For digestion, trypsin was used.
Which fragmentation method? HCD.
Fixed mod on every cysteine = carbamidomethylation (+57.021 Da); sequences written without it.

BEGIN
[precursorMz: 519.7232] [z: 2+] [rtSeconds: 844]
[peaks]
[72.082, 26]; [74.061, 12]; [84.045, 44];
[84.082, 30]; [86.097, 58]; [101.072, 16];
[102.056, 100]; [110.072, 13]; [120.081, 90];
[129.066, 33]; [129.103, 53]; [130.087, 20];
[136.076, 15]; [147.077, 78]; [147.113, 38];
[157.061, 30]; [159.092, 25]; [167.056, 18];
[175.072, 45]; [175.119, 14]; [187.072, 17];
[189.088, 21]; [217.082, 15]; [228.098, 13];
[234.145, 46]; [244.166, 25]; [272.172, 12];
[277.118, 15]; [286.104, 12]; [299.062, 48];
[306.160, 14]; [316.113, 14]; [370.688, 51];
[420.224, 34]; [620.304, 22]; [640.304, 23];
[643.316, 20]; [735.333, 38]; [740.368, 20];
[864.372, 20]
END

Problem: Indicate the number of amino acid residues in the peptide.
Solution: Length: 9 residues.

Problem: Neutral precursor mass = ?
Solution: Computed: 1037.432 Da. Method: (m/z − 1.00728) × 2.

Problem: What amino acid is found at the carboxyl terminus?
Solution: The residue is lysine (K).

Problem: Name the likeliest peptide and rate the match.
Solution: SSEDAEWSK (99%)

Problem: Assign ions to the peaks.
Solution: 147.113 [y1 +K] | 234.145 [y2 +S] | 420.224 [y3 +W] | 620.304 [y5 +AE] | 735.333 [y6 +D] | 864.372 [y7 +E] | 175.072 [b2 +SS] | 129.103 [y1-H2O] | 130.087 [y1-NH3] | 157.061 [b2-H2O] | 286.104 [b3-H2O] | 147.077 [a2] | 316.113 [int EDA] | 84.045 [immonium E-H2O] | 84.082 [immonium K-NH3] | 102.056 [immonium E] | 159.092 [immonium W]

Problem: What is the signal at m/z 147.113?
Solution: m/z 147.113, ion y1, the last residue (K), charge 1+.